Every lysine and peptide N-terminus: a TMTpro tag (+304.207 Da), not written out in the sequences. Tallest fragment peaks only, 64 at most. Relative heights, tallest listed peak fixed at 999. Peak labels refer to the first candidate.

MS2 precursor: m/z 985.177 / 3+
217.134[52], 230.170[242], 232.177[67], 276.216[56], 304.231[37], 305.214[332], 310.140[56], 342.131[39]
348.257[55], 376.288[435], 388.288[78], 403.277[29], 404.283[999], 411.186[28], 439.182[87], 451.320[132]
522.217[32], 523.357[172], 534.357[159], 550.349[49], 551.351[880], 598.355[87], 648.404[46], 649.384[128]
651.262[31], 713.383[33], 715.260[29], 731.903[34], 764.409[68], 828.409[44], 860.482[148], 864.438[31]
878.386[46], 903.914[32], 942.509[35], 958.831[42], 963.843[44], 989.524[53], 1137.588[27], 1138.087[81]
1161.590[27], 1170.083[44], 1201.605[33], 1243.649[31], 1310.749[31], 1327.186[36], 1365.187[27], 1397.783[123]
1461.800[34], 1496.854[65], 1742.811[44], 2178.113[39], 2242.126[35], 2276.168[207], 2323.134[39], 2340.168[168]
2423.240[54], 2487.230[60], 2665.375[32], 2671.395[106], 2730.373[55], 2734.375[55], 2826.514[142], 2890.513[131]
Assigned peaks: y1 = 451.320, y2 = 598.355, y3 = 713.383, y4 = 828.409, b1 = 404.283, b2 = 551.351, b3 = 648.404, b5 = 860.482, b6 = 989.524, y2-CH4SO = 534.357, y3-CH4SO = 649.384, y4-CH4SO = 764.409, y6-CH4SO = 1310.749, y7-CH4SO = 1397.783, y8-CH4SO = 1496.854, y14-CH4SO = 2242.126, b8-CH4SO = 1201.605, a1 = 376.288, a2 = 523.357, precursor-CH4SO+++ = 963.843, int PPD = 310.140, int PDE = 342.131, int PPDE = 439.182, int PPDEM[+15.9949]E = 715.260, cleaved tag = 305.214
Best candidate: VFPPDEM[+15.9949]EQVSNKDDM[+15.9949]K
Match confidence: confident
Mods: oxidation on M7 and oxidation on M16; Elemental formula: C109[13C]21H208N24[15N]6O42S2; Calculated monoisotopic mass: 2952.5030 Da; Explained intensity: 64%; Bond coverage: 9 of 16; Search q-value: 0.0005; From protein: Mitochondrial carrier homolog 1 (Mtch1, Q791T5); Order not fixed by the main ion series: P4-D5, M7-K13

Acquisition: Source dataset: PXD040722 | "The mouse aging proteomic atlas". The sample material stems from Mus musculus. Experimental condition: strain: C57BL/6J; genotype: wild type; mixed in run: ages 6, 15, 24 and 30 months. Proteins were proteolysed with trypsin. The instrument was Orbitrap Fusion Lumos.